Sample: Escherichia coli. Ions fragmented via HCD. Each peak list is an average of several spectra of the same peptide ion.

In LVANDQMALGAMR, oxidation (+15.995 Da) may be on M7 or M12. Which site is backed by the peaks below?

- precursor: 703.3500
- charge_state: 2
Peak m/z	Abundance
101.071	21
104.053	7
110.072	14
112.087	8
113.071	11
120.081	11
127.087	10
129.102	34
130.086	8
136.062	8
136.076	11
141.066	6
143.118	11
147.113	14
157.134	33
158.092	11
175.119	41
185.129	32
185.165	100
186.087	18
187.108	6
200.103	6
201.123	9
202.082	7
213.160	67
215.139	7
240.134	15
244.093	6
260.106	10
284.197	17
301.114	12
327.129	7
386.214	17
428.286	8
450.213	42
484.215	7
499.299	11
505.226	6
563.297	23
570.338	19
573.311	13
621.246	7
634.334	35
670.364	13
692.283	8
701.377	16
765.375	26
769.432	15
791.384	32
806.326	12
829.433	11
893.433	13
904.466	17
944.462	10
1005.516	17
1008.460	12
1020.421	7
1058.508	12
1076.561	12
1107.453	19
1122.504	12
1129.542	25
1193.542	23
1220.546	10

y4 at 450.213, y5 at 563.297 and y6 at 634.334: consistent with M12, not with M7. The site turns out to be M12: LVANDQMALGAM(ox)R.

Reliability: secure, 99%
Interpreted peaks: y1 = 175.119 | y4 = 450.213 | y5 = 563.297 | y6 = 634.334 | y7 = 765.375 | y8 = 893.433 | y9 = 1008.460 | y10 = 1122.504 | y11 = 1193.542 | b2 = 213.160 | b3 = 284.197 | y1-NH3 = 158.092 | y4-CH4SO = 386.214 | y5-CH4SO = 499.299 | y6-CH4SO = 570.338 | y7-CH4SO = 701.377 | y8-CH4SO = 829.433 | y9-CH4SO = 944.462 | y10-CH4SO = 1058.508 | y11-CH4SO = 1129.542 | a2 = 185.165 | AND internal = 301.114 | immonium Q = 101.071 | immonium M = 104.053 | immonium R-NH3 = 112.087